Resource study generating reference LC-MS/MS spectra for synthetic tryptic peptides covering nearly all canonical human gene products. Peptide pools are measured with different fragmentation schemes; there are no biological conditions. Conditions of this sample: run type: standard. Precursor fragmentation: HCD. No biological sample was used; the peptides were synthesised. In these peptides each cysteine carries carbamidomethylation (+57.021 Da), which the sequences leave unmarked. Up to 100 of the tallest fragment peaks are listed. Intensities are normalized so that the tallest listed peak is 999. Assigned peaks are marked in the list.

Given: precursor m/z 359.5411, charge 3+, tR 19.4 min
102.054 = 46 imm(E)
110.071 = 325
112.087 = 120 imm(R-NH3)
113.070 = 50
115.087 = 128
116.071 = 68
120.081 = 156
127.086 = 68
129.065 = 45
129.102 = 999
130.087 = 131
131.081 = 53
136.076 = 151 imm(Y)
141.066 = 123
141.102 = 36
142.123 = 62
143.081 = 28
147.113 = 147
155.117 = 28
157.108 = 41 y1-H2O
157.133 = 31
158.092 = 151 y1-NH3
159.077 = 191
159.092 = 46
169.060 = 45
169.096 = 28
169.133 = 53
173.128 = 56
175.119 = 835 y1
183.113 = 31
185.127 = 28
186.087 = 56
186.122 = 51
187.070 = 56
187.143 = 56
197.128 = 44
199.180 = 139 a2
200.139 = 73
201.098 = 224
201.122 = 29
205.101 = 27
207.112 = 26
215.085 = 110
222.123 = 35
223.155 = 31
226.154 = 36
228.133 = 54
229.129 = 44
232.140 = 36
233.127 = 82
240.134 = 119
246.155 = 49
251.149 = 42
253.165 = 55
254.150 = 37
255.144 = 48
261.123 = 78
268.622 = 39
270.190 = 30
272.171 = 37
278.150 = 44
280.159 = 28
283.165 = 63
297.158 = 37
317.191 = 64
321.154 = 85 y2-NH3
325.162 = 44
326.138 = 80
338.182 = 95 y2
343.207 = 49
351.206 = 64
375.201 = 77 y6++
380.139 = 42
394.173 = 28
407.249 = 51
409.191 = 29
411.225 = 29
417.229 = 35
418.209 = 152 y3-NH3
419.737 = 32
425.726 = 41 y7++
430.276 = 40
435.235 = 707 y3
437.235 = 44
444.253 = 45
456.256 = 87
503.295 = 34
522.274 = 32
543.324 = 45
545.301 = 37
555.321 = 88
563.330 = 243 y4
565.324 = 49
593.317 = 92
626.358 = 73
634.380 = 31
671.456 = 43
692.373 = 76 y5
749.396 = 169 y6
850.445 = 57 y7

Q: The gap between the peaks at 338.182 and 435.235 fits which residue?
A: Taking the difference yields 97.053, in agreement with proline (P), residue mass 97.053.

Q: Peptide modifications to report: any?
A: None to report.

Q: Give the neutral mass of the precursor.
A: 1075.601 Da = 3 × (m/z − 1.00728).

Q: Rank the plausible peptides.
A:
  ILTGEKPYR, probability 99%

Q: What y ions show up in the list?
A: y1, y2, y3, y4, y5, y6 and y7.

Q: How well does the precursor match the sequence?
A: Taking 359.5415 as the calculated m/z, the error equals -1.0 ppm.

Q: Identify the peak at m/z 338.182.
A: What appears at m/z 338.182 is y2, namely the last 2 residues (YR), charge 1+.